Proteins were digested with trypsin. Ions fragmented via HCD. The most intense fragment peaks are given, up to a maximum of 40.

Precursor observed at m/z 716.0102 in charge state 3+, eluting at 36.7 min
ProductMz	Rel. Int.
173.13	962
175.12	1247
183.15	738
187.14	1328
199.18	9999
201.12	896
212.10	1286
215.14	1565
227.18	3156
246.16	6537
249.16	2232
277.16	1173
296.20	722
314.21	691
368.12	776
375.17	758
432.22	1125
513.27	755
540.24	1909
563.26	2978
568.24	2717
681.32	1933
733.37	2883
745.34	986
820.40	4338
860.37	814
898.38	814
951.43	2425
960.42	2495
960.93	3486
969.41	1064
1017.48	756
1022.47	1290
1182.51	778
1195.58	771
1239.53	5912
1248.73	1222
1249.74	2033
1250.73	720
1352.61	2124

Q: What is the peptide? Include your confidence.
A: LLSIDDHIGC(+57.02)AMSGLMADAR - 99%

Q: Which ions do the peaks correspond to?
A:
* 173.13 = LS-CO internal
* 175.12 = y1
* 199.18 = a2
* 201.12 = LS internal
* 227.18 = b2
* 246.16 = y2
* 296.20 = b3-H2O
* 314.21 = b3
* 368.12 = DDH internal
* 432.22 = y4
* 563.26 = y5
* 733.37 = y7
* 745.34 = y14++
* 820.40 = y8
* 860.37 = y16++
* 951.43 = y9
* 960.42 = y18++
* 960.93 = y18++ 13C
* 1022.47 = y10
* 1182.51 = y11
* 1195.58 = b11
* 1239.53 = y12
* 1352.61 = y13

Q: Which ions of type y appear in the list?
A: y1, y2, y4, y5, y7, y8, y9, y10, y11, y12, y13, y14, y16 and y18.